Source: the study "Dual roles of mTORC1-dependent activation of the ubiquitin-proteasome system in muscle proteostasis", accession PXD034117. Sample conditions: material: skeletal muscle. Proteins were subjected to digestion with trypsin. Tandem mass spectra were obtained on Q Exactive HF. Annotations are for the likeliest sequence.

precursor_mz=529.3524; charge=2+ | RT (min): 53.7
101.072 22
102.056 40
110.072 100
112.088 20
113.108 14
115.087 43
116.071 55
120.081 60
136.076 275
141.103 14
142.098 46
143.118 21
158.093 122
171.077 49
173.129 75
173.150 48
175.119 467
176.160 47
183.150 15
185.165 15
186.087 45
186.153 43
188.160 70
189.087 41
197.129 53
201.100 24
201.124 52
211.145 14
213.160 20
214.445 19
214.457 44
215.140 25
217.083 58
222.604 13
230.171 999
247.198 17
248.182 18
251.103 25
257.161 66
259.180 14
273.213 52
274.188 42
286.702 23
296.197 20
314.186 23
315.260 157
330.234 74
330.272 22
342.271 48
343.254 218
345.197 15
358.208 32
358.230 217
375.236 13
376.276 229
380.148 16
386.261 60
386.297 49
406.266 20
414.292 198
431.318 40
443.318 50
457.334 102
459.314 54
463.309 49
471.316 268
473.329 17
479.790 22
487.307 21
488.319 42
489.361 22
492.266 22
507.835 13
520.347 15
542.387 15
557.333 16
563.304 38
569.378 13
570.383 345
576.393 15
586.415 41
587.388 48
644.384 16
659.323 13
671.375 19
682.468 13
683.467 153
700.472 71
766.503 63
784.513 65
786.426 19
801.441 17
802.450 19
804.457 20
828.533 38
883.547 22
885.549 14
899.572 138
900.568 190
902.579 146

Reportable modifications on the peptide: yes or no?
Yes, list a TMT 6/10/11-plex tag on the N-terminus.

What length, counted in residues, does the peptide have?
Number of residues: 7.

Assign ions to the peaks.
ion	m/z
cleaved tag	230.17
y1	175.12
b3	570.38
b2	471.32
b1	358.23
b4	683.47
y1-NH3	158.09
a1	330.23
y6	700.47
y2-NH3	257.16
b5	784.51
b5-H2O	766.50
a2	443.32
y5	587.39
y2	274.19
y4	488.32
y3-NH3	358.21
imm. Q	101.07
imm. R-NH3	112.09
a3	542.39
precursor-H2O++	520.35
y3	375.24
y5-H2O	569.38
y6-H2O	682.47

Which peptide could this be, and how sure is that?
#1 (+229.16)-QLVLTVR: almost certain, 99%

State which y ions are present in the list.
y1, y2, y3, y4, y5 and y6.